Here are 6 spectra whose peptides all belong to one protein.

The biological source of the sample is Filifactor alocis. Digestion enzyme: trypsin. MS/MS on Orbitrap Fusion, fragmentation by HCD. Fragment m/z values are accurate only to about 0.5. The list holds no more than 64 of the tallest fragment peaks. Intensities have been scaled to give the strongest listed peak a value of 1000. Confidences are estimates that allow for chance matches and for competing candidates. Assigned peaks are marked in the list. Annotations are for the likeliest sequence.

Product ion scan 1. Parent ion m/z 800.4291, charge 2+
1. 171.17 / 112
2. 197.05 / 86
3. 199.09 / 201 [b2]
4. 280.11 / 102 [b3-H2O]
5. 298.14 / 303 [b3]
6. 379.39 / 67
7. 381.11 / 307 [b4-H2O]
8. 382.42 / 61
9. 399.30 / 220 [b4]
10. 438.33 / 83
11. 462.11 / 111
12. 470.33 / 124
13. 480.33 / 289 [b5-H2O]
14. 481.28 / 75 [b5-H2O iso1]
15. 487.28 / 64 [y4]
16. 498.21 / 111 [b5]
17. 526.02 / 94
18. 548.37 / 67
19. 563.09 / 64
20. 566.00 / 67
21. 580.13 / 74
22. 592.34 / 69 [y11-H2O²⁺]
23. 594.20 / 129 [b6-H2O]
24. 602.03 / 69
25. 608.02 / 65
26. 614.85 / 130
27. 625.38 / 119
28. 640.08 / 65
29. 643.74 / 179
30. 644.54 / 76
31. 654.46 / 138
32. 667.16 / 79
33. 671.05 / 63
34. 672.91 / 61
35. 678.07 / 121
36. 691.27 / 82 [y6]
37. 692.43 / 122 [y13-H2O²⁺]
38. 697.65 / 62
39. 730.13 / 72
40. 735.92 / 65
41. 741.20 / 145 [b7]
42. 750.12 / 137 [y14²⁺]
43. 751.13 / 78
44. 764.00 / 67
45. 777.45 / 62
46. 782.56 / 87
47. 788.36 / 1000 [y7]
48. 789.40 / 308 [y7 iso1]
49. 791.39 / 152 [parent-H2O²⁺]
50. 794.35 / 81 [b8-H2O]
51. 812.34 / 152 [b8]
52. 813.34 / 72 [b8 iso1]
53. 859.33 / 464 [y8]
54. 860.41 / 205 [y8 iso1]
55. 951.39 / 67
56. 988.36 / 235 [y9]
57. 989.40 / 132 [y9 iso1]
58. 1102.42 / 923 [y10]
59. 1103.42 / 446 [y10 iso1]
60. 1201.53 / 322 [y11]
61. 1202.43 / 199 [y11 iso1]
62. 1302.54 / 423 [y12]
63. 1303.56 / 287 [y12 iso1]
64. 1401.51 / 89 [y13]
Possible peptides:
- TPVTVNEAPGFVVNR (99%)

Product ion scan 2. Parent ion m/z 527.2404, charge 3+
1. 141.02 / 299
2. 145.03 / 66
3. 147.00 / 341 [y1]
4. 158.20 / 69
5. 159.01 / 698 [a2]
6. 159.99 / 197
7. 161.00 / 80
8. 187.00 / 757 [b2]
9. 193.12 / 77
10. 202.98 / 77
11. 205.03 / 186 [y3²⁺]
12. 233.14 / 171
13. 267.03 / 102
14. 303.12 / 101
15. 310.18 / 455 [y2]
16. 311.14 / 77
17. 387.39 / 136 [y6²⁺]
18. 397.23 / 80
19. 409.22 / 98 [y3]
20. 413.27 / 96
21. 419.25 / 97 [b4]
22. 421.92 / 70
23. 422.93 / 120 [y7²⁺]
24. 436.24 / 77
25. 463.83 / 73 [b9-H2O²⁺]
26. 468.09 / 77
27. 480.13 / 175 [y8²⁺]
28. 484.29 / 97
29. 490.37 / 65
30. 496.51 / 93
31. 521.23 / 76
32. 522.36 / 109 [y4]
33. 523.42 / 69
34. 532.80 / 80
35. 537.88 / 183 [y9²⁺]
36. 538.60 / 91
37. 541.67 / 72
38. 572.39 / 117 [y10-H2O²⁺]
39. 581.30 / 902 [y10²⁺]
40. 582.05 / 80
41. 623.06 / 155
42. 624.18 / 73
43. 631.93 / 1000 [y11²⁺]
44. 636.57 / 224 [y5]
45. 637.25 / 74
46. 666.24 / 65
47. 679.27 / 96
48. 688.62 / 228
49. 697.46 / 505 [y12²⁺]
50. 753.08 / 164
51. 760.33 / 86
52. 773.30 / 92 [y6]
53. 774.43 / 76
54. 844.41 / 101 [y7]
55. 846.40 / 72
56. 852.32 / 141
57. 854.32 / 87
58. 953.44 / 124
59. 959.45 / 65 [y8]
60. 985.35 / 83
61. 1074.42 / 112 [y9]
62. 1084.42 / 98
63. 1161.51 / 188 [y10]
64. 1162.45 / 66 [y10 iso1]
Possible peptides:
- GEMTSDDAHNLVYK (99%)

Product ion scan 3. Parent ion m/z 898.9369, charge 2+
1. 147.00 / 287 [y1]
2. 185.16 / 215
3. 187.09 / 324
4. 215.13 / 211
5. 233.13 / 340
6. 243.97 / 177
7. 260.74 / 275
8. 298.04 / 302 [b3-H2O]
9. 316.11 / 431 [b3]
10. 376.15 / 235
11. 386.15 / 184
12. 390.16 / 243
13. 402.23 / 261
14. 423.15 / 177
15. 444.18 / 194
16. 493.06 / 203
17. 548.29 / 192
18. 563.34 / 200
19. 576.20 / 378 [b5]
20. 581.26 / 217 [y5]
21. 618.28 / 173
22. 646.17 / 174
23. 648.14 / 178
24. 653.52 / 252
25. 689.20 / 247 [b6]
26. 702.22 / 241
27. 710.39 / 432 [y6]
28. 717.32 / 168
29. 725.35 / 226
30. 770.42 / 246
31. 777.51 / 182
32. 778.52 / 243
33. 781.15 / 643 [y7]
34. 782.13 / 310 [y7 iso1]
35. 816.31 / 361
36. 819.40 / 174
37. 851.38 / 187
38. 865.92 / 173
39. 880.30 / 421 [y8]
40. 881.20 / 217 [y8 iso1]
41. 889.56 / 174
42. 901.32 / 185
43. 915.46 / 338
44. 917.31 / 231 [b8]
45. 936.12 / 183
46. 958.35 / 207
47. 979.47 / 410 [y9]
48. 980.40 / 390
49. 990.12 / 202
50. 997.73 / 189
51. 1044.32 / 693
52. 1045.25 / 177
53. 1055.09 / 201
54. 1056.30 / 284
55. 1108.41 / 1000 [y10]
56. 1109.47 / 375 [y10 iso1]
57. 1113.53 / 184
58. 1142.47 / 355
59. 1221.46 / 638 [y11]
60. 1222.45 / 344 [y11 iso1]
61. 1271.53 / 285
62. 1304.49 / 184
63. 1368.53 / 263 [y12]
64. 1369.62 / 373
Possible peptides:
- EADLFIEVVAEDM[Oxidation]ATK (99%)

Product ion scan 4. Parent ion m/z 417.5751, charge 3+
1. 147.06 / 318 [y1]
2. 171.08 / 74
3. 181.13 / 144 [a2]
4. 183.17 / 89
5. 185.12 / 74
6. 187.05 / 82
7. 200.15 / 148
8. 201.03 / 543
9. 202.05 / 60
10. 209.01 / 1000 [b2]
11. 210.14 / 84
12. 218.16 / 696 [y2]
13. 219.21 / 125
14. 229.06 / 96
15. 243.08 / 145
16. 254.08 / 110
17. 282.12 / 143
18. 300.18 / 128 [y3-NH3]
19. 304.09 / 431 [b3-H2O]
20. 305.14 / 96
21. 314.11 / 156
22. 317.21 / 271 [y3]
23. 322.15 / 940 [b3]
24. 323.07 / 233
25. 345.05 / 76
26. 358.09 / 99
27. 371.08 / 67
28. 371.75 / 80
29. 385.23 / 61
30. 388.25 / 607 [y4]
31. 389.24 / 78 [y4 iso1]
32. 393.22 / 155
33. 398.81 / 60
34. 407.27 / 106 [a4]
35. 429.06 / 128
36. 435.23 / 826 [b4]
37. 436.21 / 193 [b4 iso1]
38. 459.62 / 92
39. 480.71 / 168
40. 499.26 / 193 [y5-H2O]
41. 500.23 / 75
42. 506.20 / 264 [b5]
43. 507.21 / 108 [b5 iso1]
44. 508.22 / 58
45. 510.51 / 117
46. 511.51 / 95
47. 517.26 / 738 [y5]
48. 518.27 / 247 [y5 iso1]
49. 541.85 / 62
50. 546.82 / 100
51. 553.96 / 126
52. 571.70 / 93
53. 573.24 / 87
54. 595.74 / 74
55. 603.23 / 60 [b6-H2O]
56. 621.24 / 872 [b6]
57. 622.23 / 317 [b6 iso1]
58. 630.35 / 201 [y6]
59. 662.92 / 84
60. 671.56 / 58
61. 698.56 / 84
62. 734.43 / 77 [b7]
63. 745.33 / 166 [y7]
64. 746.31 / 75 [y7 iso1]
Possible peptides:
- HAIIADIEAVAK (99%)

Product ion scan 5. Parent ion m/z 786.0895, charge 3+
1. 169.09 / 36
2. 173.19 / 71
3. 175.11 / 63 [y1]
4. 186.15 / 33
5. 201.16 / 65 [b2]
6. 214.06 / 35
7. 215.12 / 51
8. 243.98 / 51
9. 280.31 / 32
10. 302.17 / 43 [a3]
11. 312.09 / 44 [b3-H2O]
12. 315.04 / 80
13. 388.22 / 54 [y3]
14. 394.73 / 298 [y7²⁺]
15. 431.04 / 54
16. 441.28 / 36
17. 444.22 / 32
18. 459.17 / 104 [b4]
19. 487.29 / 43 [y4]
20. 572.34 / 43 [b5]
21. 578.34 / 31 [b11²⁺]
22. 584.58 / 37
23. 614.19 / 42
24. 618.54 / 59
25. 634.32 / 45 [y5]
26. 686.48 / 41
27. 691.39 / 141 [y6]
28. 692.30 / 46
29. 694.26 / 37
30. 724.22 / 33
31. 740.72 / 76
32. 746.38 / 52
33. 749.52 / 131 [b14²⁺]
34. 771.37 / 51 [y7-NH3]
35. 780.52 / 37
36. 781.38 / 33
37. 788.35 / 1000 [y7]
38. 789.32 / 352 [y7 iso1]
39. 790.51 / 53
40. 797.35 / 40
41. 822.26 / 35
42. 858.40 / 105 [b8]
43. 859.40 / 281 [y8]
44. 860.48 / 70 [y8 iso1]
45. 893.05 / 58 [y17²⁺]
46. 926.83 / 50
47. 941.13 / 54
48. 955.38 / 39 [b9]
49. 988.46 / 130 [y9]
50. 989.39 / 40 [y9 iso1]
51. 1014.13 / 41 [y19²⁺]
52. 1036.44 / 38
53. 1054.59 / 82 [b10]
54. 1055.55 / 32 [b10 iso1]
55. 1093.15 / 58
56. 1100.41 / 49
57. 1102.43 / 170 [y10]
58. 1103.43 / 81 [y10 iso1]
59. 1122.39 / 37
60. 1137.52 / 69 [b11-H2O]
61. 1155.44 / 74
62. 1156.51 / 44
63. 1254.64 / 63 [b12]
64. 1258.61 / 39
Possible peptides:
- LSEEIGKTPVTVNEAPGFVVNR (99%)

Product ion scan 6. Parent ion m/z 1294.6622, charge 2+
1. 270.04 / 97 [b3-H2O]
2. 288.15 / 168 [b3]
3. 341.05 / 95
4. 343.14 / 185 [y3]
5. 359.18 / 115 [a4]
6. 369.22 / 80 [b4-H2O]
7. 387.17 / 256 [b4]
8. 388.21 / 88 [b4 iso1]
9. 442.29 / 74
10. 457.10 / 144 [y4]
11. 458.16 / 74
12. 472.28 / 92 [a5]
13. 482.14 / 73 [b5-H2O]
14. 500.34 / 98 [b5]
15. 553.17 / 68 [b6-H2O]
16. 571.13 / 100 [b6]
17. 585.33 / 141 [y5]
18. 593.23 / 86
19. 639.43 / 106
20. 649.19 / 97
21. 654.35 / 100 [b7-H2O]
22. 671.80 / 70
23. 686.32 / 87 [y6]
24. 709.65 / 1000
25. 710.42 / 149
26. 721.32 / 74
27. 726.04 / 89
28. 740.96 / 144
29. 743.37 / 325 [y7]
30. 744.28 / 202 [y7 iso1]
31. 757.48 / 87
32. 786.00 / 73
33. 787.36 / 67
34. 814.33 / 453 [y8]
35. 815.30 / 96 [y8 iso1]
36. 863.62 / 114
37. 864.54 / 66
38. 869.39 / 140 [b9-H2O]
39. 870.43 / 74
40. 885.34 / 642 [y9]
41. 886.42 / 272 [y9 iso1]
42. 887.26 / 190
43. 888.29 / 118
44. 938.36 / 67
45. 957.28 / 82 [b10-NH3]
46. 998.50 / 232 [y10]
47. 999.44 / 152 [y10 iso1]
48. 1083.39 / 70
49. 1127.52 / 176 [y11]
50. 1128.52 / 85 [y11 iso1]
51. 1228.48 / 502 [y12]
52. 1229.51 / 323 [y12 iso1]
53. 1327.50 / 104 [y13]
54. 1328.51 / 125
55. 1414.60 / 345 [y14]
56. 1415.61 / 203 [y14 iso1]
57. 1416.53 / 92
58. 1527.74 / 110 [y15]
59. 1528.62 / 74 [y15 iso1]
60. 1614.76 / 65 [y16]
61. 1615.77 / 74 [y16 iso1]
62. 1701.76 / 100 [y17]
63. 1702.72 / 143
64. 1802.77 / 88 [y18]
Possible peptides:
- ESAVIATNTSSLSVTEIAAGTQNPAR (99%)

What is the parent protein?
3-hydroxybutyryl-CoA dehydrogenase (HMPREF0389_00746, D6GPX3).

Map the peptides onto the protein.
EADLFIEVVAEDMATK (79-94), HAIIADIEAVAK (95-106), ESAVIATNTSSLSVTEIAAGTQNPAR (107-132), GEMTSDDAHNLVYK (153-166), LSEEIGKTPVTVNEAPGFVVNR (167-188), TPVTVNEAPGFVVNR (174-188).

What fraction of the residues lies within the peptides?
90/280 residues (32%).